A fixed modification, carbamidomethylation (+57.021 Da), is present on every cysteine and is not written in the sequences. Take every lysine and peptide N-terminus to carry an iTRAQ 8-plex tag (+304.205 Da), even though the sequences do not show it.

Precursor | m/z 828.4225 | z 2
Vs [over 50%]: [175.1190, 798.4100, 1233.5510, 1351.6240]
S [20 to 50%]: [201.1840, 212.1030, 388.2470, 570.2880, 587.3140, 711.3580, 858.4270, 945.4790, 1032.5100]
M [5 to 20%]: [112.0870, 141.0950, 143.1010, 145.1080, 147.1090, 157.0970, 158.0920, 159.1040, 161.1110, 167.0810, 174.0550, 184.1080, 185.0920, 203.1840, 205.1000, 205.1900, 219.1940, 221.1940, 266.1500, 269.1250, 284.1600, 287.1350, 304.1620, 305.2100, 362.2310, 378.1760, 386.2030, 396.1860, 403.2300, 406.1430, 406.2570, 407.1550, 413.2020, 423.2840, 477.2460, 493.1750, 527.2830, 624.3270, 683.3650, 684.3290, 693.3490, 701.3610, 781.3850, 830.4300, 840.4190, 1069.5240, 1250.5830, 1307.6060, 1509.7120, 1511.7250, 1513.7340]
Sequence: TW[+31.9898]SFPNPSVER - 0.90
Mods: dioxidation on W2 | Chemical formula: C67[13C]7H110N19[15N]O23 | Error: +2.8 ppm | Cleavages seen: 9 of 10 | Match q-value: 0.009 | Order not fixed by the main ion series: P7-S8
Fragment annotation: y(1) 175.1190; y(2) 304.1620; y(3) 403.2300; y(5) 587.3140; y(6) 701.3610; y(7) 798.4100; y(8) 945.4790; y(9) 1032.5100; y(10) 1250.5830; b(1) 406.2570; b(2) 624.3270; b(3) 711.3580; b(4) 858.4270; b(6) 1069.5240; y(1)-NH3 158.0920; y(2)-NH3 287.1350; y(3)-NH3 386.2030; y(5)-NH3 570.2880; y(6)-NH3 684.3290; y(7)-NH3 781.3850; y(10)-NH3 1233.5510; b(3)-H2O 693.3490; b(4)-H2O 840.4190; a(3) 683.3650; a(4) 830.4300; internal-PS-CO 157.0970; internal-PS-H2O 167.0810; internal-PN-CO 184.1080; internal-PS 185.0920; internal-PN 212.1030; internal-PSV-H2O 266.1500; internal-PSV 284.1600; internal-PNPS 396.1860; internal-PSVE 413.2020; imm R-NH3 112.0870; tag ion 305.2100

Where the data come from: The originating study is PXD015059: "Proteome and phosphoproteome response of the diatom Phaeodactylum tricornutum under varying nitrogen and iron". The sample analysed here came from Phaeodactylum tricornutum. Experimental condition: material: cells. For digestion, trypsin was used. MS used: LTQ Orbitrap Velos.